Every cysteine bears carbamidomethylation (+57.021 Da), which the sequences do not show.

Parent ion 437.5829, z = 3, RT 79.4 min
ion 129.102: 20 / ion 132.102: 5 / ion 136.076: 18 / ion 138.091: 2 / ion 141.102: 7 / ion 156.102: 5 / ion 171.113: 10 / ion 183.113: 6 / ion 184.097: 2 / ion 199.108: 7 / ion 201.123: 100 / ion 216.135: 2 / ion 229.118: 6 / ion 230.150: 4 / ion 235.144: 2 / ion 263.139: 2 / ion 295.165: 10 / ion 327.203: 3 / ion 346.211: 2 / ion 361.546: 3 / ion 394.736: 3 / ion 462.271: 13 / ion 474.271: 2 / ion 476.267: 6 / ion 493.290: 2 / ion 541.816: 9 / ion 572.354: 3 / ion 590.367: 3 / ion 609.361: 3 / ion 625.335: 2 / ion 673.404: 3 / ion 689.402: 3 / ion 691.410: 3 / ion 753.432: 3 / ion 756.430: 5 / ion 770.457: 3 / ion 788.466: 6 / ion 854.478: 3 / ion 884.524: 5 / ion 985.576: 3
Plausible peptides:
1) DLPTKFSKVYL	firm
Molecular formula: C63H99N13O17 | Monoisotopic mass: 1309.7282 Da | Precursor error: -1.0 ppm | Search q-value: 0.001 | Protein: Ankyrin repeat domain-containing protein 17 isoform X1 (LOC113496677, A0A7E5VUF2) | Position in protein: 758-768 | Taxon: Trichoplusia ni | Observed mass: 1309.727 Da | Order taken from the database: D1-L2, S7-V9
Peak assignments:
132.102	y1
136.076	immonium Y
171.113	int(PT-CO)
199.108	int(PT)
201.123	a2
216.135	int(SK)
229.118	b2
230.150	int(TK)
235.144	int(VY-CO)
263.139	int(VY)
295.165	y2
327.203	int(PTK)
361.546	y9+++
462.271	int(FSKV)
474.271	int(PTKF)
493.290	y8++
541.816	y9++
609.361	y5
689.402	int(PTKFSK)
756.430	y6
884.524	y7
985.576	y8

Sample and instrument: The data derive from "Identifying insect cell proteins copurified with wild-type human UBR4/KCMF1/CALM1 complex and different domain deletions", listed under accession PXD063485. The sample originates from Trichoplusia ni. The digesting enzyme was Asp-N. Note that the data were acquired on Orbitrap Exploris 480 with HCD fragmentation.